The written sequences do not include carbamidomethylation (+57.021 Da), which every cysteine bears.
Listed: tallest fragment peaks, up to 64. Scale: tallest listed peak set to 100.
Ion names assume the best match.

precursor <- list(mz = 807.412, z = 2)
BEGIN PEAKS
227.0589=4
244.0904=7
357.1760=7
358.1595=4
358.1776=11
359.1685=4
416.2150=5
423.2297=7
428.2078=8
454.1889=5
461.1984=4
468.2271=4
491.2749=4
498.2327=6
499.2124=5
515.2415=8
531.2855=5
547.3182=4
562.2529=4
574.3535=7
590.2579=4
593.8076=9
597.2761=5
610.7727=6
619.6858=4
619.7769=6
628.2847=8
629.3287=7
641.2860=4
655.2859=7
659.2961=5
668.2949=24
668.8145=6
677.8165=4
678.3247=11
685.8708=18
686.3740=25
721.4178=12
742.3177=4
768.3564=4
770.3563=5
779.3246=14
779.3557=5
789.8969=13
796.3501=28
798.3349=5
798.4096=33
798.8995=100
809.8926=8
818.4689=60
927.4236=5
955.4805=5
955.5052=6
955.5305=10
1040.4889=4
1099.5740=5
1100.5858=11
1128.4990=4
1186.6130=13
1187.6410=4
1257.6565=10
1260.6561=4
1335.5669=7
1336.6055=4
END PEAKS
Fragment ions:
574.3535 → y5
721.4178 → y6 +F
818.4689 → y7 +P
955.5305 → y8 +H
1099.5740 → y10 +GS
1186.6130 → y11 +S
593.8076 → y11++
1257.6565 → y12 +A
629.3287 → y12++
685.8708 → y13++ +I
244.0904 → b2 +QD
357.1760 → b3 +I
428.2078 → b4 +A
515.2415 → b5 +S
659.2961 → b7 +GS
796.3501 → b8 +H
1040.4889 → b10 +PF
628.2847 → b12++ +SQ
677.8165 → b13++ +V
641.2860 → b7-H2O
779.3246 → b8-NH3
619.7769 → b12-NH3++
1336.6055 → b13-H2O
668.8145 → b13-H2O++
768.3564 → a8
798.4096 → precursor-H2O++
798.8995 → precursor-NH3++
686.3740 → y13++ 13C
Candidates, best first: {"QDIASGSHPFSQVLK": "99%"}
Modified residues: none
Elemental formula: C71H112N20O23
Theoretical neutral mass: 1612.8209 Da
Cleavages seen: 10 of 14
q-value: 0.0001
Observed mass: 1612.809 Da

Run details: Recorded for this sample: organism: Macaca fascicularis; material: sperm. Digestion: trypsin. Mass spectrometer: timsTOF Pro.